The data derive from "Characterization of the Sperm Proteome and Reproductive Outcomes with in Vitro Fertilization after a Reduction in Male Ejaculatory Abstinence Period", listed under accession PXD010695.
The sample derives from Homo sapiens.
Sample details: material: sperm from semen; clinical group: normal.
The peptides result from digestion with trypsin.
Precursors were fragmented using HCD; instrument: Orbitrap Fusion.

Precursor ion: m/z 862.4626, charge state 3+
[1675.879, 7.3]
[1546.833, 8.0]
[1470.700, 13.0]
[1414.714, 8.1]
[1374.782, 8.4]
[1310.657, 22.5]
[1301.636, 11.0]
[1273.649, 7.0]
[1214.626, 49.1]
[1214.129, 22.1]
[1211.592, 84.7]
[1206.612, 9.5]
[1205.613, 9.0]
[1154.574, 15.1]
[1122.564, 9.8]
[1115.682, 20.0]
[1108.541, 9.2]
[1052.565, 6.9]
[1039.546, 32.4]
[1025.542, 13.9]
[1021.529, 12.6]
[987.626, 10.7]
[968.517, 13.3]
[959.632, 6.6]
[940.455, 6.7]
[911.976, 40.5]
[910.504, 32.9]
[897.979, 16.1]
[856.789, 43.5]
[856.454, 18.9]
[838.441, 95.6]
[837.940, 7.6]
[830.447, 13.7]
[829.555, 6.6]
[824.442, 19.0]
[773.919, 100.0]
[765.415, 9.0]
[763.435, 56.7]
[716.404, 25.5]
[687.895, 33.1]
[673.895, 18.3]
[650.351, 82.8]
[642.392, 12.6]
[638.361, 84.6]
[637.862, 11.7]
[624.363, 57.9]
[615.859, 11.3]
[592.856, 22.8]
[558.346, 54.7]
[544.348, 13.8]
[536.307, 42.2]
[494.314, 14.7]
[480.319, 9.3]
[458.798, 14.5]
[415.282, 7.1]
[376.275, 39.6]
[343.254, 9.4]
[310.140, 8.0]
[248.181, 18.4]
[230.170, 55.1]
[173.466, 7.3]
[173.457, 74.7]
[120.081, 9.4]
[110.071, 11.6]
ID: [+229.1629]-LK[+229.1629]ESAQC[+57.0215]VGDEFLNC[+57.0215]K[+229.1629]
P(correct): 0.99
Modifications: a TMT 6/10/11-plex tag on the N-terminus, a TMT 6/10/11-plex tag on K2, carbamidomethylation on C7, carbamidomethylation on C15 and a TMT 6/10/11-plex tag on K16
Chemical formula: C103[13C]12H188N25[15N]3O34S2
Monoisotopic mass: 2584.3598 Da
Error: +2.4 ppm
Intensity explained: 70%
Cleavages seen: 14 of 15
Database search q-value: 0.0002
Protein: Sorting nexin-8 (SNX8, Q9Y5X2)
Observed mass: 2584.366 Da
Labelled peaks: 376.275 -> y1, 536.307 -> y2, 650.351 -> y3, 763.435 -> y4, 910.504 -> y5, 1039.546 -> y6, 1154.574 -> y7, 1211.592 -> y8, 1310.657 -> y9, 1470.700 -> y10, 343.254 -> b1, 829.555 -> b3, 415.282 -> b3++, 458.798 -> b4++, 987.626 -> b5, 494.314 -> b5++, 1115.682 -> b6, 558.346 -> b6++, 638.361 -> b7++, 1374.782 -> b8, 687.895 -> b8++, 716.404 -> b9++, 1546.833 -> b10, 773.919 -> b10++, 1675.879 -> b11, 838.441 -> b11++, 911.976 -> b12++, 968.517 -> b13++, 1025.542 -> b14++, 1021.529 -> y6-H2O, 959.632 -> a5, 856.454 -> p-H2O+++, 856.789 -> p-NH3+++, 120.081 -> immonium F, 230.170 -> cleaved tag